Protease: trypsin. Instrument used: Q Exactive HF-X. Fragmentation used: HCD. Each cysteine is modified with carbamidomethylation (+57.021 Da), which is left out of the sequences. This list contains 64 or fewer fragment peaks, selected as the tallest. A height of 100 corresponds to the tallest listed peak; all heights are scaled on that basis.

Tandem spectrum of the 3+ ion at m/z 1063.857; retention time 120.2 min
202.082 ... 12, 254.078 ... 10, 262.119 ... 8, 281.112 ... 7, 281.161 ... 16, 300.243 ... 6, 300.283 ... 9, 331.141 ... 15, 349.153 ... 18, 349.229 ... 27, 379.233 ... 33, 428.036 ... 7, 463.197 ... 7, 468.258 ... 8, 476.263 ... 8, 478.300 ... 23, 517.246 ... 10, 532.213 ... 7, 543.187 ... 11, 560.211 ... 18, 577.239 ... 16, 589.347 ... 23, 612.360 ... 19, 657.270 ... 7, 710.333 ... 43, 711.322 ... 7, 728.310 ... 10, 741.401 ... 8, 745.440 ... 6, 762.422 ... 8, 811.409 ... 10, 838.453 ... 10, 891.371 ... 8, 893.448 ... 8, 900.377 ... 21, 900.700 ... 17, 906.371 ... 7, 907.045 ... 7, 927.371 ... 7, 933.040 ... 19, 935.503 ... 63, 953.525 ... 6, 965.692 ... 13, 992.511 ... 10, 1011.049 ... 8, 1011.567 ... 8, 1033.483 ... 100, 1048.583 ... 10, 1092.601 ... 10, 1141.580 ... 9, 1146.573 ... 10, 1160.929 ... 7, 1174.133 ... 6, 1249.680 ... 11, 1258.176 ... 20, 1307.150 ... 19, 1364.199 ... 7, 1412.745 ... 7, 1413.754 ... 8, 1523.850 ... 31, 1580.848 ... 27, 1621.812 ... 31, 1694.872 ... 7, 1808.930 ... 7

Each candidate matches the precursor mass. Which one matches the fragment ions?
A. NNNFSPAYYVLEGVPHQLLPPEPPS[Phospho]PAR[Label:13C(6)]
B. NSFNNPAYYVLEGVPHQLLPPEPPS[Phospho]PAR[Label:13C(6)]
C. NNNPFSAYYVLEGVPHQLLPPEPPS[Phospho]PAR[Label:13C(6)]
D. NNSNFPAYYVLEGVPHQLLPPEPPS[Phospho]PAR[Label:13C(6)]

Which one? B, NSFNNPAYYVLEGVPHQLLPPEPPS[Phospho]PAR[Label:13C(6)]. Matched b and y ions: 10 for A, 14 for B, 8 for C and 10 for D.

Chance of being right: 99%
Explained peaks:
202.082	b2
262.119	internal FN
331.141	b3-H2O
349.153	b3
349.229	y3
463.197	b4
468.258	y9-H3PO4^2+
476.263	internal PHQL
517.246	y9^2+
560.211	b5-NH3
577.239	b5
589.347	internal PHQLL
612.360	y6-H3PO4
657.270	b6-NH3
710.333	y6
728.310	b7-NH3
741.401	y7-H3PO4
762.422	y14-H3PO4^2+
811.409	y14^2+
838.453	y8-H3PO4
891.371	b8-NH3
935.503	y9-H3PO4
1011.049	y19-H3PO4^2+
1033.483	y9
1048.583	y10-H3PO4
1092.601	y20-H3PO4^2+
1141.580	y20^2+
1146.573	y10
1174.133	y21-H3PO4^2+
1258.176	y23-H3PO4^2+
1307.150	y23^2+
1364.199	y24^2+
1523.850	y14-H3PO4
1621.812	y14